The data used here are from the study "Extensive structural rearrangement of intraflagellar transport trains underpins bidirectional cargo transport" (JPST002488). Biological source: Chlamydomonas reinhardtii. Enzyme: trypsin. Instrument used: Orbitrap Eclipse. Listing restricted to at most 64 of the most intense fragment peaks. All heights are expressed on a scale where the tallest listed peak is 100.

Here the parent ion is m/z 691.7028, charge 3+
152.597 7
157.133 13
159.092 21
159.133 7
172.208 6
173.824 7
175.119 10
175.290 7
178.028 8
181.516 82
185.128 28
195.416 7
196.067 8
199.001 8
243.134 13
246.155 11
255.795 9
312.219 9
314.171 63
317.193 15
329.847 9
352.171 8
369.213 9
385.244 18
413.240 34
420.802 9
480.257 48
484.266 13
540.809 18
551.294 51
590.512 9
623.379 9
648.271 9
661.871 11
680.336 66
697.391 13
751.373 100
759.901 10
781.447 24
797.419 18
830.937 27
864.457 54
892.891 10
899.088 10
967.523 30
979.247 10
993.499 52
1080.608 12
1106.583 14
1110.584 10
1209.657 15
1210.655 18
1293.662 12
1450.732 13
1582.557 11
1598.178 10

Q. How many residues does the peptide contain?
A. 19 residues long.

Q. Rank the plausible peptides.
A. LAEVPLSAWLELAEAYAAR (prob. 99%)

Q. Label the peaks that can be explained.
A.
- 157.133: a2
- 159.092: imm. W
- 175.119: y1
- 185.128: b2
- 243.134: internal-LE
- 246.155: y2
- 314.171: b3
- 317.193: y3
- 369.213: internal-PLSA
- 385.244: a4
- 413.240: b4
- 480.257: y4
- 551.294: y5
- 623.379: b6
- 680.336: y6
- 751.373: y7
- 781.447: b8
- 830.937: y15^2
- 864.457: y8
- 967.523: b9
- 993.499: y9
- 1080.608: b10
- 1106.583: y10
- 1209.657: b11
- 1210.655: b11 M+1
- 1450.732: y13

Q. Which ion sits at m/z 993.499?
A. It is y9 at m/z 993.499: the last 9 residues (ELAEAYAAR), charge 1+.

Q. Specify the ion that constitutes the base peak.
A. m/z 751.373 is identified as y7, representing the last 7 residues (AEAYAAR), charge 1+.

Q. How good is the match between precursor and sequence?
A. The theoretical value, m/z 691.7054, yields a relative error of -3.7 ppm.